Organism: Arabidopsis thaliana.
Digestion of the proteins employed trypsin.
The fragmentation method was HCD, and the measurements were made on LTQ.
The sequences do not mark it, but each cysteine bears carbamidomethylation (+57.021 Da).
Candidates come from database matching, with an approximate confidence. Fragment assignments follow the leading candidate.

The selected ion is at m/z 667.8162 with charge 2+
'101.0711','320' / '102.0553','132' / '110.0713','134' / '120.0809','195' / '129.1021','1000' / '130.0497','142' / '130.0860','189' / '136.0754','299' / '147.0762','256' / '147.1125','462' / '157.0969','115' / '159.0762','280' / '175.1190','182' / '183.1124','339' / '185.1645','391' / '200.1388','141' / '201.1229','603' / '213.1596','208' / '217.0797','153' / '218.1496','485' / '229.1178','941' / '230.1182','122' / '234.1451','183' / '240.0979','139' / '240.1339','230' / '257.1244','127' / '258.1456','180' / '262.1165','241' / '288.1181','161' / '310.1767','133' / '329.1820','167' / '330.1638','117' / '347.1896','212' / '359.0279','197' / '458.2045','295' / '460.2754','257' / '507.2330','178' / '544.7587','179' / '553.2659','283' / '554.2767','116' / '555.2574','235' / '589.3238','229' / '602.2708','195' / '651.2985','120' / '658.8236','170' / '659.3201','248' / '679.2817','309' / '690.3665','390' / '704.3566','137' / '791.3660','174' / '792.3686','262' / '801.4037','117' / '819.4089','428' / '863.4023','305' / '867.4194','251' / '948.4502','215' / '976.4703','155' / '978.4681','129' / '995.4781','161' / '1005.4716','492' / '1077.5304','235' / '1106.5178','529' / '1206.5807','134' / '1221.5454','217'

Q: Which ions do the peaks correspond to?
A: 102.0553 (immonium E) | 129.1021 (y1-H2O) | 130.0860 (y1-NH3) | 147.1125 (y1) | 159.0762 (internal TG) | 200.1388 (y2-H2O) | 201.1229 (a2) | 217.0797 (internal DT) | 218.1496 (y2) | 229.1178 (b2) | 288.1181 (internal TGE) | 329.1820 (y3-H2O) | 330.1638 (b3) | 347.1896 (y3) | 460.2754 (y4) | 544.7587 (y10-H2O++) | 589.3238 (y5) | 602.2708 (y11-H2O++) | 690.3665 (y6) | 801.4037 (y7-H2O) | 819.4089 (y7) | 948.4502 (y8) | 1005.4716 (y9) | 1106.5178 (y10) | 1221.5454 (y11)

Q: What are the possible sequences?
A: {"LDTGEETELEAK": 0.90}

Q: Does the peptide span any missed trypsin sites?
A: Zero missed sites.

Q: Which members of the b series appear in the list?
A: b2 and b3.

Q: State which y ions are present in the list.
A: y1, y2, y3, y4, y5, y6, y7, y8, y9, y10 and y11.